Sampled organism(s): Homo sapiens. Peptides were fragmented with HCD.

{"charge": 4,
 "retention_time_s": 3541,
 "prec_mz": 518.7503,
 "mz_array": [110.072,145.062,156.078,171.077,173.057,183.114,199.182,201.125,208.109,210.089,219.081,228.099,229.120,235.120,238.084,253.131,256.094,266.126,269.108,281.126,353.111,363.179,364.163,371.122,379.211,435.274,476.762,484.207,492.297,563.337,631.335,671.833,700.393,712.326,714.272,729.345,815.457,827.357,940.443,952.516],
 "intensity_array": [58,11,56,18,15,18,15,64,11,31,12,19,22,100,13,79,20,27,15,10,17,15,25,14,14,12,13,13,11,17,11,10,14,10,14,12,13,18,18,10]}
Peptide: N(+0.98)GTDLLDMQMHALLHQPH
Estimated confidence: 90%
Mods: deamidation on N1
Chemical formula: C88H138N26O28S2
Theoretical neutral mass: 2070.9615 Da
Bond coverage: 8 of 17
Protein's organism: Homo sapiens
Observed mass: 2070.972 Da
Annotation:
imm. H 110.072
a2 145.062
y1 156.078
b2 173.057
internal DL-CO 201.125
internal DL 229.120
y2-H2O 235.120
y2 253.131
b3-H2O 256.094
internal HQ 266.126
internal MH 269.108
y3-H2O 363.179
y3-NH3 364.163
b4-H2O 371.122
internal LHQ 379.211
internal HALL 435.274
y8^2 476.762
b5-H2O 484.207
internal LLHQ 492.297
y5 631.335
y11^2 671.833
b7-H2O 712.326
y12^2 729.345
y7 815.457
y8 952.516